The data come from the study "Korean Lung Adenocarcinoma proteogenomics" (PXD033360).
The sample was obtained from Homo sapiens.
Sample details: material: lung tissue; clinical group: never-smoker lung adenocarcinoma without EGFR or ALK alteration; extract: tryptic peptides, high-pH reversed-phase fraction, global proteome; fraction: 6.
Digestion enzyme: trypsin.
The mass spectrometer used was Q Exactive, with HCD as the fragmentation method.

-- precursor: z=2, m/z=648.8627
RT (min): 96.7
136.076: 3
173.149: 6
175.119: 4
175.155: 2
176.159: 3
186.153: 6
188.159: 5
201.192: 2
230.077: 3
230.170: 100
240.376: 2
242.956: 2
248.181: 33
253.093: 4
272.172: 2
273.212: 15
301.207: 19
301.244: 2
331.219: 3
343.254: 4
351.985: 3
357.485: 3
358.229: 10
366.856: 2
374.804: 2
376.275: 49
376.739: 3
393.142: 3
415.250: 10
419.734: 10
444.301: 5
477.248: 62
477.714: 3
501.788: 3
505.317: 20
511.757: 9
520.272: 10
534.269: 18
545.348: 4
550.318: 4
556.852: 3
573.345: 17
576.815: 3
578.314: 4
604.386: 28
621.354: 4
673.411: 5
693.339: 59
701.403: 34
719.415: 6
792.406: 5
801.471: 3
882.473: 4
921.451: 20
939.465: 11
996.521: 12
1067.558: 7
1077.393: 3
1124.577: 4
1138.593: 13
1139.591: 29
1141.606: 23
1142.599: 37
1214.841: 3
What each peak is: 376.275 y1+ +K(tmt); 505.317 y2+ +E; 604.386 y3+ +V; 719.415 y4+ +D; 882.473 y5+ +Y; 996.521 y7+ +GG; 301.207 b1+ +(tmt)-A; 358.229 b2+ +G; 415.250 b3+ +G; 578.314 b4+ +Y; 693.339 b5+ +D; 792.406 b6+ +V; 921.451 b7+ +E; 701.403 y4-H2O+; 273.212 a1+; 550.318 a4+; 393.142 int. GGYD; 136.076 Y immonium; 230.170 intact tag
Top hit: (tmt)-AGGYDVEK(tmt)
Confidence: confident, 99%
Mods: a TMT 6/10/11-plex tag on the N-terminus and a TMT 6/10/11-plex tag on K8 | Chemical formula: C52[13C]8H95N11[15N]2O18 | Bonds covered: 7 of 7 | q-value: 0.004 | Source protein: Histone H1.5 (H1-5, P16401) | Organism: Homo sapiens | Neutral mass: 1295.711 Da | Peptide ends: one end was not made by the enzyme | Order taken from the database: none